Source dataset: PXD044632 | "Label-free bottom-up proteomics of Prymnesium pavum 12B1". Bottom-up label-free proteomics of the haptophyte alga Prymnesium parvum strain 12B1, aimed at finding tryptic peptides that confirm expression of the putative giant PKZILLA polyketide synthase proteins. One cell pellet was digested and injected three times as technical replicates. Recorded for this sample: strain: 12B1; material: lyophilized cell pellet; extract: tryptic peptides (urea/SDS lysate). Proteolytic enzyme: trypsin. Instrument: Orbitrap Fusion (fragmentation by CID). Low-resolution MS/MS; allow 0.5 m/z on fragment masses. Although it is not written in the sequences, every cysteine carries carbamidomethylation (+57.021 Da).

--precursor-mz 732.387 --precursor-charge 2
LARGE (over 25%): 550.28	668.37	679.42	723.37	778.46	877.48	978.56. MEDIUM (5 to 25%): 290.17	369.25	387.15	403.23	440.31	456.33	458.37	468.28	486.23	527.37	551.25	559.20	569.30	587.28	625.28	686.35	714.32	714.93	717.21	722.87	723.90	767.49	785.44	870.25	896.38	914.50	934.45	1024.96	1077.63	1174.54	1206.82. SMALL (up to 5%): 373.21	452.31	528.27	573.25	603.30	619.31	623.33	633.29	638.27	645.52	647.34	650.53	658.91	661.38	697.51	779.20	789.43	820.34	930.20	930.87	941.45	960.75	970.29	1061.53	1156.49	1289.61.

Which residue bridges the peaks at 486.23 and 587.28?
For a gap of 101.05, the match is threonine (T), with residue mass 101.05.

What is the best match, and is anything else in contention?
LGSEVTVVEFLDR - 99%

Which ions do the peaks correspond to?
290.17,y2
403.23,y3
550.28,y4
679.42,y5
778.46,y6
877.48,y7
978.56,y8
1077.63,y9
647.34,y11++
387.15,b4
486.23,b5
587.28,b6
686.35,b7
785.44,b8
914.50,b9
1061.53,b10
1174.54,b11
1289.61,b12
661.38,y5-H2O
369.25,b4-H2O
468.28,b5-H2O
569.30,b6-H2O
668.37,b7-H2O
767.49,b8-H2O
896.38,b9-H2O
458.37,a5
723.37,p-H2O++
551.25,y4 M+1

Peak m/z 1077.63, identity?
It is y9 at m/z 1077.63: the last 9 residues (VTVVEFLDR), charge 1+.

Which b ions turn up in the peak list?
b4, b5, b6, b7, b8, b9, b10, b11 and b12.